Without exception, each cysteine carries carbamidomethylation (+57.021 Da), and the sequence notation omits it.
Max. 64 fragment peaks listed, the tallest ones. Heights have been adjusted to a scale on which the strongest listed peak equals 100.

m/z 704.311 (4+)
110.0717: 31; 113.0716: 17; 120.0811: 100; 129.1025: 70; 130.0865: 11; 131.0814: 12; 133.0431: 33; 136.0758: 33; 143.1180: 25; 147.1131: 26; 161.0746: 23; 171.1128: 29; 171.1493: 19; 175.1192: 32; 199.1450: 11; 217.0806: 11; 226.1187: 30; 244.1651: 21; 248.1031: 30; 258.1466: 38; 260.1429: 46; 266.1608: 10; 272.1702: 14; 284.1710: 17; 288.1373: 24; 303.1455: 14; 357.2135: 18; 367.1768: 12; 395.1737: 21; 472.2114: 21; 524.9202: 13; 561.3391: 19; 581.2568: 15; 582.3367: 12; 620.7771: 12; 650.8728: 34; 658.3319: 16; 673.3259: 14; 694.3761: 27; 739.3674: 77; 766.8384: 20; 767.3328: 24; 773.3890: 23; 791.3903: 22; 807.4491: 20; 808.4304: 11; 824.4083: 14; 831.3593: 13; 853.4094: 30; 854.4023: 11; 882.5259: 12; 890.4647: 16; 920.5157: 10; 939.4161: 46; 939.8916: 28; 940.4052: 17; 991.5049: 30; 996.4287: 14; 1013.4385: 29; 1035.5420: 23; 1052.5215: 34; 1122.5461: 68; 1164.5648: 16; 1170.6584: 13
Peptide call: VAATSSFCLSEEYECGDHLTCIHK
Reliability: probable
Other possibilities: nothing close
Mods: only the fixed ones
Molecular formula: C118H180N32O42S3
Calculated mass: 2813.2095 Da
Intensity explained: 29%
Protein match: PH domain-containing protein (GEV33_004640, A0A8J6HR49)
Precursor neutral mass: 2813.215 Da
Order not fixed by the main ion series: V1-A2, A3-E11, Y13-E14, C15-L19, T20-I22
Labelled peaks:
120.0811  Imm-F
129.1025  y1-H2O
136.0758  Imm-Y
133.0431  Imm-C(cam)
110.0717  Imm-H
171.1128  b2
147.1131  y1
143.1180  a2
766.8384  y12 2+
284.1710  y2
890.4647  y7-H2O
658.3319  y5
831.3593  y13 2+
620.7771  y10 2+
130.0865  y1-NH3
266.1608  y2-H2O

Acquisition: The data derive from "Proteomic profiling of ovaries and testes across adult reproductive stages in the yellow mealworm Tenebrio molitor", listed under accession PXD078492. Sample organism: Tenebrio molitor. Conditions of this sample: material: ovary; time: 1 days post-eclosion. Protein cleavage by trypsin. Instrument: Q Exactive HF (fragmentation by HCD).